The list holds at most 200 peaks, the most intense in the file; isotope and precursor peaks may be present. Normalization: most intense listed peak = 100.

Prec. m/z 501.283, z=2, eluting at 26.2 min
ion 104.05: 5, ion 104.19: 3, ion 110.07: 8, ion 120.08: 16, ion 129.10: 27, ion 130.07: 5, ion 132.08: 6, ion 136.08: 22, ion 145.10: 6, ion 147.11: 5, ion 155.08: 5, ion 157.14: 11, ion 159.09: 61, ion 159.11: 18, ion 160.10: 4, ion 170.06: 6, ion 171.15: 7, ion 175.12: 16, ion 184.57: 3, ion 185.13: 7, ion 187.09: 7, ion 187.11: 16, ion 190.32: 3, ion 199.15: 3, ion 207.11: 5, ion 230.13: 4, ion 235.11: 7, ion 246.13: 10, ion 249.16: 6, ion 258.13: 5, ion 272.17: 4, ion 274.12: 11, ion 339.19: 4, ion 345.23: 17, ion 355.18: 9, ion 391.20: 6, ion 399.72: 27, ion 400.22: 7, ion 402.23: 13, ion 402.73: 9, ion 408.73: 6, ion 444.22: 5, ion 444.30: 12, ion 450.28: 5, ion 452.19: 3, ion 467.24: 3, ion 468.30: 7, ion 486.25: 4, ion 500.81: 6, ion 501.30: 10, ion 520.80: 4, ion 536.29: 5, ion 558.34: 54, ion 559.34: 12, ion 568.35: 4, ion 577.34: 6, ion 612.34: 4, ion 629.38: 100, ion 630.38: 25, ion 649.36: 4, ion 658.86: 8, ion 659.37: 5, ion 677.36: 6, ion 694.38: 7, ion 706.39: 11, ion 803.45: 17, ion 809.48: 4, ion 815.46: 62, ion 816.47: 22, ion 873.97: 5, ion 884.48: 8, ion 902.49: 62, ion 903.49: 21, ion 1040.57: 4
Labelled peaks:
ion	m/z
y6	629.38
y8	902.49
y7	815.46
imm(W)	159.09
y5	558.34
y7-NH3++	399.72
y6 iso1	630.38
y7 iso1	816.47
y8 iso1	903.49
a2	159.11
y3	345.23
b2	187.11
y1	175.12
y5 iso1	559.34
y4	444.30
internal SW	274.12
internal SW-CO	246.13
b3-H2O	355.18
y8-H2O	884.48
y7-NH3++ iso1	400.22
internal WA	258.13
b4	444.22
y6-NH3	612.34
internal WA-CO	230.13
imm(W) iso1	160.10
Match: VSWANVGLR [99%]
Modifications: none | Molecular formula: C45H72N14O12 | Calculated mass: 1000.5454 Da | Matched intensity: 63% | Bond coverage: 7 of 8 | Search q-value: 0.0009 | Protein's organism: Acididesulfobacillus acetoxydans | Order not shown by the fragments: G7-L8

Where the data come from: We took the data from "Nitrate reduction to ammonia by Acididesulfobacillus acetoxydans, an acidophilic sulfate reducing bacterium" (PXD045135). The sample analysed here came from Acididesulfobacillus acetoxydans. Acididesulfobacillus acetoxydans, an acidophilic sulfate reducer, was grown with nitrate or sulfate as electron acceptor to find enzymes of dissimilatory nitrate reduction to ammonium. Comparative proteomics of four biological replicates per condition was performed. Experimental condition: strain: DSM 29876; material: cells; medium: anoxic basal medium with glycerol and yeast extract; time: mid-exponential phase; treatment: sulfate as electron acceptor (20 mM sulfate). The proteins were cleaved with trypsin. Mass spectrometer Orbitrap Exploris 480, fragmentation HCD.